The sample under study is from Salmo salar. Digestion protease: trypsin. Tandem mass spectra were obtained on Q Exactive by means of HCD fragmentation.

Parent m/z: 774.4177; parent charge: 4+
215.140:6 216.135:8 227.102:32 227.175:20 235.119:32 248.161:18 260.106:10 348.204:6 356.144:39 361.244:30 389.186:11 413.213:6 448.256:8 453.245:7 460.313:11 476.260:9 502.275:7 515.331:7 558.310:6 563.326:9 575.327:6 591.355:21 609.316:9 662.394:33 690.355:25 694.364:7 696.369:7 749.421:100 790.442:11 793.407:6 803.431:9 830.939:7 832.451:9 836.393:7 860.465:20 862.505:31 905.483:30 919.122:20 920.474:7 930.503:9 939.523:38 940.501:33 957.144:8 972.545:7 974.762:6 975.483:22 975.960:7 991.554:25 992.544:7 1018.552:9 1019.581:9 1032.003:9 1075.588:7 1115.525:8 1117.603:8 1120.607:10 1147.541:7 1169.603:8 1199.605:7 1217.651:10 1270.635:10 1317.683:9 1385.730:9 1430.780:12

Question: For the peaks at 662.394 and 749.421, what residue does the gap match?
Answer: Delta = 87.027; match: serine (S) (residue mass 87.032).

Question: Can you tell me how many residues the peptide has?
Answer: 29 amino acid residues.

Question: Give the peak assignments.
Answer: 248.161: y2 +TK; 361.244: y3 +L; 460.313: y4 +V; 591.355: y5 +M; 662.394: y6 +A; 749.421: y7 +S; 862.505: y8 +I; 991.554: y9 +E; 1120.607: y10 +E; 1217.651: y11 +P; 609.316: y11^2+; 216.135: b2 +SK; 563.326: b5 +PHI; 790.442: b7 +QV; 905.483: b8 +D; 453.245: b8^2+; 1018.552: b9 +I; 1075.588: b10 +G; 1317.683: b13 +GGQ; 1430.780: b14 +L; 939.523: b18^2+; 930.503: b18-H2O^2+; 215.140: internal LT; 227.102: internal PE; 235.119: internal PH; 348.204: internal PHI; 356.144: internal PEE; 389.186: internal SAMV; 448.256: internal KTFA; 476.260: internal PHIQ; 575.327: internal PHIQV; 690.355: internal PHIQVD

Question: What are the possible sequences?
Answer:
- SKPHIQVDIGGGQLKTFAPEEISAMVLTK (0.99)

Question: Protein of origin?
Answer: Endoplasmic reticulum chaperone BIP (GRP78, B5X397), residues 122 to 150 (other genes whose proteins hold it: 1).

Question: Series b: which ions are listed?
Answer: b2, b5, b7, b8, b9, b10, b13, b14 and b18.